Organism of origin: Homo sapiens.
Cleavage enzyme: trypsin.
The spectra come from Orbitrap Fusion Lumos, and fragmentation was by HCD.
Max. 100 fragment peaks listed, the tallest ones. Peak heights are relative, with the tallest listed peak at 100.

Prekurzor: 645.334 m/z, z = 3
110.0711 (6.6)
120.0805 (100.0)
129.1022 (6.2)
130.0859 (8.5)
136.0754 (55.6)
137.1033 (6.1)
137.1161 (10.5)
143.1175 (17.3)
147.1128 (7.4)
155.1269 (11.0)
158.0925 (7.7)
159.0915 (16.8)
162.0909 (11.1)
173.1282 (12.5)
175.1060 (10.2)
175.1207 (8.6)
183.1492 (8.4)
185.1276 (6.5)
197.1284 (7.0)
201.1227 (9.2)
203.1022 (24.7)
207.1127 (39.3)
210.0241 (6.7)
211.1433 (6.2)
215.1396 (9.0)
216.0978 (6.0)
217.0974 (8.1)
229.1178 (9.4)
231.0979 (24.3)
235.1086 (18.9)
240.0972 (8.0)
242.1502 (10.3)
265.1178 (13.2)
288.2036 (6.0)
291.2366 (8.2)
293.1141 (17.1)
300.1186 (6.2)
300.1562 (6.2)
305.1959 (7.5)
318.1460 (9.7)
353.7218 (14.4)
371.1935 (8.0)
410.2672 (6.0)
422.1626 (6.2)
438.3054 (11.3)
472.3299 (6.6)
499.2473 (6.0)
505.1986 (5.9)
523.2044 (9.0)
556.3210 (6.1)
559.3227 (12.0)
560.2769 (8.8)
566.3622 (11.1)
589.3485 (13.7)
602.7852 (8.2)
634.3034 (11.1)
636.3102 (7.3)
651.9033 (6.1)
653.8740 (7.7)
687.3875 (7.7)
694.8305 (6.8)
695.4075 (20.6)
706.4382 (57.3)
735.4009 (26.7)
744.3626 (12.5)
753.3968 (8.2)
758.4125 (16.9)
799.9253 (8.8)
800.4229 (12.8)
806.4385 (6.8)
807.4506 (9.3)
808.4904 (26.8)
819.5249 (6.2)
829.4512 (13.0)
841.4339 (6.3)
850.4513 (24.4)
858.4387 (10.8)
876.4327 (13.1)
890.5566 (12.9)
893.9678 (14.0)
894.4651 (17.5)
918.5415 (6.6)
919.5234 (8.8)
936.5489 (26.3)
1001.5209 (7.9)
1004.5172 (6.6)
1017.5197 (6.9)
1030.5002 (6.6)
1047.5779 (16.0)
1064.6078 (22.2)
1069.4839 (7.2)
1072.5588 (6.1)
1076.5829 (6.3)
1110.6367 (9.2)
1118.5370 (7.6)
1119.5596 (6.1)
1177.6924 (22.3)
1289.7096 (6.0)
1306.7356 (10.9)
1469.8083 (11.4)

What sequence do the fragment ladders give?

The precursor is at m/z 645.334, its charge is 3+, and its neutral mass is 1932.980 Da.

The y series goes from the C-terminus, and its starting value is water plus a proton (19.018):
y1 155.1269: +136.1091 = K(+8.01)
y2 291.2366: +136.1097 = K(+8.01)
y3 438.3054: +147.0688 = F
y4 566.3622: +128.0568 = Q
y5 695.4075: +129.0453 = E
y6 808.4904: +113.0829 = L/I
y7 936.5489: +128.0585 = Q
y8 1064.6078: +128.0589 = Q
y9 1177.6924: +113.0846 = L/I
y10 1306.7356: +129.0432 = E
y11 1469.8083: +163.0727 = Y
Taking the last y ion from MH+ leaves 464.18 = unidentified residues

That gives [464.18]YELQQLEQFK(+8)K(+8); these steps do not settle the rest. Any L could be I.

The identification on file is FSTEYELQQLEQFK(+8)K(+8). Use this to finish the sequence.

- FSTE: calculated 464.191, observed 464.18
The whole peptide comes to 1932.980 Da, against 1932.980 measured.

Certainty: 99%
Peak annotations: y1 (155.13); y2 (291.24); y3 (438.31); y4 (566.36); y5 (695.41); y6 (808.49); y7 (936.55); y8 (1064.61); y9 (1177.69); y9(2+) (589.35); y10 (1306.74); y10(2+) (653.87); y11 (1469.81); y11(2+) (735.40); y12(2+) (799.93); y13(2+) (850.45); y14(2+) (893.97); b2 (235.11); y1-H2O (137.12); y3-NH3(2+) (211.14); y7-H2O (918.54); y7-NH3 (919.52); y8-NH3 (1047.58); y10-NH3 (1289.71); y13-H2O(2+) (841.43); b2-H2O (217.10); b3-H2O (318.15); a2 (207.11); TE-CO internal (203.10); TE internal (231.10); LQ internal (242.15); EY-CO internal (265.12); EY internal (293.11); ELQ internal (371.19); TEYE internal (523.20); immonium F (120.08); immonium Y (136.08); y12(2+) iso1 (800.42); y14(2+) iso1 (894.47)